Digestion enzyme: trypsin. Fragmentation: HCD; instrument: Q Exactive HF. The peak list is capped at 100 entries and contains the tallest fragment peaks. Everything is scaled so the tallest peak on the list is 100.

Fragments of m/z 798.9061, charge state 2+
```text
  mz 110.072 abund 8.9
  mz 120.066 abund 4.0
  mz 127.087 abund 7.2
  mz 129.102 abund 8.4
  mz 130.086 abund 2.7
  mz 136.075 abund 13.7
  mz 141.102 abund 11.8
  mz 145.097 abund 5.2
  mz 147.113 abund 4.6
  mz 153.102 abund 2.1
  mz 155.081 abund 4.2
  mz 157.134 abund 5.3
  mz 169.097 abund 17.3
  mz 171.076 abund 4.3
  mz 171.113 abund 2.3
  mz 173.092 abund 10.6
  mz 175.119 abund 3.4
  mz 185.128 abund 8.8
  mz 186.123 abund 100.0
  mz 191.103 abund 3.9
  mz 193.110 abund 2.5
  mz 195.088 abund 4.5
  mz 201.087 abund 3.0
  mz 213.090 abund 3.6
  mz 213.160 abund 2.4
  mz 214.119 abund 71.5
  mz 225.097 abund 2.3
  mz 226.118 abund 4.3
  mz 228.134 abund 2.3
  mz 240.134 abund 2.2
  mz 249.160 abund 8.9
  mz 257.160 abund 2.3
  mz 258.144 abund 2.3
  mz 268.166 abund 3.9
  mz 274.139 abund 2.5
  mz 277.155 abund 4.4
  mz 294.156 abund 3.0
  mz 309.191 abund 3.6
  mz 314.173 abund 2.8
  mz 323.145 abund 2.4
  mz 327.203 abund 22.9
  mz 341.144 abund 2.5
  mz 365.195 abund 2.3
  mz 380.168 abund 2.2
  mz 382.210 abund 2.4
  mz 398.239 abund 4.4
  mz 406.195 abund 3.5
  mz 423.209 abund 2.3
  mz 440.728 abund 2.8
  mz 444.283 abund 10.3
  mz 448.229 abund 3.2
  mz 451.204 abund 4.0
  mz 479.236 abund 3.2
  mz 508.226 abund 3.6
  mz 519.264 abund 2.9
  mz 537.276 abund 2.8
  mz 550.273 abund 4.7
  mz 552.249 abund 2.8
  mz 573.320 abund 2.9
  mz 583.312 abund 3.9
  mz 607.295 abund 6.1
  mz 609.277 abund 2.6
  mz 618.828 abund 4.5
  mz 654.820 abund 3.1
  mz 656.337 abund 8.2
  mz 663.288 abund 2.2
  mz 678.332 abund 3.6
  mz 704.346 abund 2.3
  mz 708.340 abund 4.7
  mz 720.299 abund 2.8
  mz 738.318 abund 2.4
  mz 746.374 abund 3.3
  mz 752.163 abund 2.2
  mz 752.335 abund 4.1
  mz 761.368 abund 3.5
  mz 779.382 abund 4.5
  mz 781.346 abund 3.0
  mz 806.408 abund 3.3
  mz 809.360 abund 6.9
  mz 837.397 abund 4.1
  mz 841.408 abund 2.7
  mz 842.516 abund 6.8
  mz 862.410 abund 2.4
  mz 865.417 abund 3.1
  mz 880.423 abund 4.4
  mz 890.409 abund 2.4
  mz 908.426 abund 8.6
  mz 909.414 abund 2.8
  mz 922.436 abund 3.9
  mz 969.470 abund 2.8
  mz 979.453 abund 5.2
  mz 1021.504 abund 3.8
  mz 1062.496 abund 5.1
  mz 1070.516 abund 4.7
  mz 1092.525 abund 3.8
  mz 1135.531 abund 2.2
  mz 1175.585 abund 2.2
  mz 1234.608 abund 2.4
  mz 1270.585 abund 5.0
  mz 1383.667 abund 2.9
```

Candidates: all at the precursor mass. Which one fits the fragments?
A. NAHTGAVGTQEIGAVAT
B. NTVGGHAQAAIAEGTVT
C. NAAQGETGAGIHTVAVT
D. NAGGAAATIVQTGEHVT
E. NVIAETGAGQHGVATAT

Select E (NVIAETGAGQHGVATAT).

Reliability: 99%
Interpreted peaks:
immonium H 110.072
y1 120.066
int IA-CO 157.134
int VA 171.113
y2-H2O 173.092
int IA 185.128
a2 186.123
y2 191.103
int HG 195.088
int AE 201.087
int VI 213.160
b2 214.119
int GVA 228.134
y3-H2O 274.139
int HGV 294.156
b3-H2O 309.191
int GQH 323.145
b3 327.203
int GQHG 380.168
b4 398.239
y6 519.264
y7 656.337
y9 841.408
y11 969.470
y12 1070.516
b12 1135.531
b13 1234.608
y14 1270.585
y15 1383.667